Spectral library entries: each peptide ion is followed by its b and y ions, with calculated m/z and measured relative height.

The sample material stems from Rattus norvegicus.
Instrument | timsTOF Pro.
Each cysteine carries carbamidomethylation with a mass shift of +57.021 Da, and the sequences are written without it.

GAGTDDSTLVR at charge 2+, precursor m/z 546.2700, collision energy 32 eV
287.135 61 [b4+]; 488.319 36 [y4+]; 575.351 67 [y5+]; 690.378 100 [y6+]; 805.405 96 [y7+]
906.453 46 [y8+]; 963.474 42 [y9+]

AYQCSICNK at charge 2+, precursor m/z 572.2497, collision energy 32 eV
261.156 52 [y2+]; 421.186 66 [y3+]; 523.197 48 [b4+]; 534.270 34 [y4+]; 621.302 35 [y5+]
723.313 35 [b6+]; 781.333 100 [y6+]; 909.392 48 [y7+]; 1072.455 42 [y8+]

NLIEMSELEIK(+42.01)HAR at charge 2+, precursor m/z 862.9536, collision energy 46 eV
228.134 43 [b2+]; 341.218 100 [b3+]; 383.215 44 [y3+]; 470.261 87 [b4+]; 553.320 63 [y4+]
601.301 19 [b5+]; 666.405 37 [y5+]; 688.333 6 [b6+]; 795.447 72 [y6+]; 817.376 27 [b7+]
908.531 38 [y7+]; 930.460 12 [b8+]; 1037.574 61 [y8+]; 1059.503 5 [b9+]; 1124.606 17 [y9+]
1255.646 37 [y10+]; 1384.689 48 [y11+]; 1497.773 16 [y12+]

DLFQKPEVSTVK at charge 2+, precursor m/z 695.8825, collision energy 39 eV
347.229 28 [y3+]; 376.187 30 [b3+]; 434.261 11 [y4+]; 504.245 33 [b4+]; 533.329 28 [y5+]
662.372 32 [y6+]; 759.425 100 [y7+]; 858.436 27 [b7+]; 887.520 31 [y8+]; 957.504 21 [b8+]
1015.578 16 [y9+]; 1044.536 25 [b9+]; 1145.584 5 [b10+]; 1162.647 14 [y10+]